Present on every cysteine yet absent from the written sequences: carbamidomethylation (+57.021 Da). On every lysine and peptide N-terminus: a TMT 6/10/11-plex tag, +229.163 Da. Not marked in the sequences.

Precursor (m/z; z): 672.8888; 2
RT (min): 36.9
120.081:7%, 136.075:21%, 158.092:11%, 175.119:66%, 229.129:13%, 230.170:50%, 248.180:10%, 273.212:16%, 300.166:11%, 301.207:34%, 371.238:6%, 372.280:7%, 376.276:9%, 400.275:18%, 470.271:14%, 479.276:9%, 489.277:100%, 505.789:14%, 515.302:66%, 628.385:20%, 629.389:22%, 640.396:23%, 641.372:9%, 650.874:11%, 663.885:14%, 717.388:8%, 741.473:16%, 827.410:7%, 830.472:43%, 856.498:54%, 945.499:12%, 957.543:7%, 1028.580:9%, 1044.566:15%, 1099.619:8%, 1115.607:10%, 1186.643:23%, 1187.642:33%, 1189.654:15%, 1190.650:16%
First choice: AVDLLDTAAAR
Certainty: confident, 99%
Modifications: only the fixed ones
Elemental formula: C55[13C]4H102N15[15N]O19
Calculated mass: 1343.7612 Da
Cleavages seen: 10 of 10
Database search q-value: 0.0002
Organism: Oceanidesulfovibrio marinus
Neutral mass: 1343.763 Da
Residues whose order the peaks leave open: none
Labelled peaks:
120.081:7% <?>, 136.075:21% <?>, 158.092:11% <y_1-NH3>, 175.119:66% <y_1>, 229.129:13% <y_2-NH3>, 230.170:50% <whole tag>, 248.180:10% <?>, 273.212:16% <a_1>, 300.166:11% <y_3-NH3>, 301.207:34% <b_1>, 371.238:6% <?>, 372.280:7% <a_2>, 376.276:9% <?>, 400.275:18% <b_2>, 470.271:14% <?>, 479.276:9% <?>, 489.277:100% <y_5>, 505.789:14% <?>, 515.302:66% <b_3>, 628.385:20% <b_4>, 629.389:22% <?>, 640.396:23% <?>, 641.372:9% <?>, 650.874:11% <?>, 663.885:14% <precursor-H2O++>, 717.388:8% <y_7>, 741.473:16% <b_5>, 827.410:7% <?>, 830.472:43% <y_8>, 856.498:54% <b_6>, 945.499:12% <y_9>, 957.543:7% <b_7>, 1028.580:9% <b_8>, 1044.566:15% <y_10>, 1099.619:8% <b_9>, 1115.607:10% <?>, 1186.643:23% <?>, 1187.642:33% <?>, 1189.654:15% <?>, 1190.650:16% <?>

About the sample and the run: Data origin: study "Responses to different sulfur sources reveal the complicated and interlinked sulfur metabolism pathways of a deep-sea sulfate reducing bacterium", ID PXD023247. Organism: Oceanidesulfovibrio marinus. Experimental condition: run type: fraction series; strain: CS1; material: cells. Protein cleavage by trypsin. Note that the data were acquired on Q Exactive Plus with HCD fragmentation.